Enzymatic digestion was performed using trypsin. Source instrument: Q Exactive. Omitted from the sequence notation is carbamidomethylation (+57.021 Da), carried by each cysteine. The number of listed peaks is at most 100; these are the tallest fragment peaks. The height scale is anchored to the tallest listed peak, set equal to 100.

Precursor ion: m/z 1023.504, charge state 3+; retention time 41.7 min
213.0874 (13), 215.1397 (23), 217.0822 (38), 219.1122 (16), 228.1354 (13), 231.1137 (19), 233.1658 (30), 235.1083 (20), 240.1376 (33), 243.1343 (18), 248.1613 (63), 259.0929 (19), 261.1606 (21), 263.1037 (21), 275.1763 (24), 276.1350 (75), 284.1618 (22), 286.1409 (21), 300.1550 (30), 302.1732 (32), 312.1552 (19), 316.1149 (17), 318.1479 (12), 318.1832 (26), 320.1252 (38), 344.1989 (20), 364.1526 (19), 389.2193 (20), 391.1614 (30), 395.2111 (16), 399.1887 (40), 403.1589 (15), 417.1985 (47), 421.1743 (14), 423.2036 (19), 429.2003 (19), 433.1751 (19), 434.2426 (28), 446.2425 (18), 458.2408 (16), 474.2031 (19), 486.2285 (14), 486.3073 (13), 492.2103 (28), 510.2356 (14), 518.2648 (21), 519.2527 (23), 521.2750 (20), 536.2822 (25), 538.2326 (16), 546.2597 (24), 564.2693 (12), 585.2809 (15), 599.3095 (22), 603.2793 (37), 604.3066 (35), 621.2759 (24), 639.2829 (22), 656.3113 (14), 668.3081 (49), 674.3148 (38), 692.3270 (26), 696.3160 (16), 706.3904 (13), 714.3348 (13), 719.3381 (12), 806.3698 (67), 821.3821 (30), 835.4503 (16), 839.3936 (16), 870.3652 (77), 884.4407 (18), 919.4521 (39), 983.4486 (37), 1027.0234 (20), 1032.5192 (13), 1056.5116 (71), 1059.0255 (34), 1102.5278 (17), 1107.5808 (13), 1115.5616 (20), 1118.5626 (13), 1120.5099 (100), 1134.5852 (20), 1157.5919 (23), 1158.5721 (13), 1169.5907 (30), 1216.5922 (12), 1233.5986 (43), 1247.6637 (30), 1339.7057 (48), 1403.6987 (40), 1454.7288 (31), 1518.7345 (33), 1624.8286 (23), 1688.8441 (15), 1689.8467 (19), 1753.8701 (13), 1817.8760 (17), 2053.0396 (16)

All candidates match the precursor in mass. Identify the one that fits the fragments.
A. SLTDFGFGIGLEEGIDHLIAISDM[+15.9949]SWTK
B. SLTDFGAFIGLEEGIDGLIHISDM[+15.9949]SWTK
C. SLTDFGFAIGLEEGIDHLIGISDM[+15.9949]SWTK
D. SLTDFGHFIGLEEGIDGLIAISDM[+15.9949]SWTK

Candidate B. Looking at matched b and y ions, we get 10 for A, 19 for B, 17 for C and 10 for D.

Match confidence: very strong
Ion assignments:
| m/z | ion |
|---|---|
| 248.1613 | y2 |
| 276.1350 | int(FGA) |
| 284.1618 | b3-H2O |
| 286.1409 | int(GID) |
| 300.1550 | int(GLE) |
| 302.1732 | b3 |
| 316.1149 | int(EEG) |
| 318.1832 | int(FIG) |
| 320.1252 | int(DFG) |
| 364.1526 | int(TDF) |
| 389.2193 | int(GAFI) |
| 391.1614 | int(DFGA) |
| 399.1887 | b4-H2O |
| 417.1985 | b4 |
| 421.1743 | int(TDFG) |
| 423.2036 | int(FGAF) |
| 429.2003 | int(GLEE) |
| 434.2426 | y3 |
| 521.2750 | y4 |
| 546.2597 | b5-H2O |
| 564.2693 | b5 |
| 603.2793 | b6-H2O |
| 604.3066 | y5-CH4SO |
| 668.3081 | y5 |
| 674.3148 | b7-H2O |
| 692.3270 | b7 |
| 719.3381 | y6-CH4SO |
| 806.3698 | y7-CH4SO |
| 821.3821 | b8-H2O |
| 839.3936 | b8 |
| 870.3652 | y7 |
| 919.4521 | y8-CH4SO |
| 983.4486 | y8 |
| 1027.0234 | y19-CH4SO++ |
| 1056.5116 | y9-CH4SO |
| 1059.0255 | y19++ |
| 1115.5616 | y20++ |
| 1120.5099 | y9 |
| 1134.5852 | b22-H2O++ |
| 1169.5907 | y10-CH4SO |
| 1233.5986 | y10 |
| 1339.7057 | y12-CH4SO |
| 1403.6987 | y12 |
| 1454.7288 | y13-CH4SO |
| 1518.7345 | y13 |
| 1624.8286 | y15-CH4SO |
| 1688.8441 | y15 |
| 1689.8467 | y15 iso1 |
| 1753.8701 | y16-CH4SO |
| 1817.8760 | y16 |
| 2053.0396 | y19-CH4SO |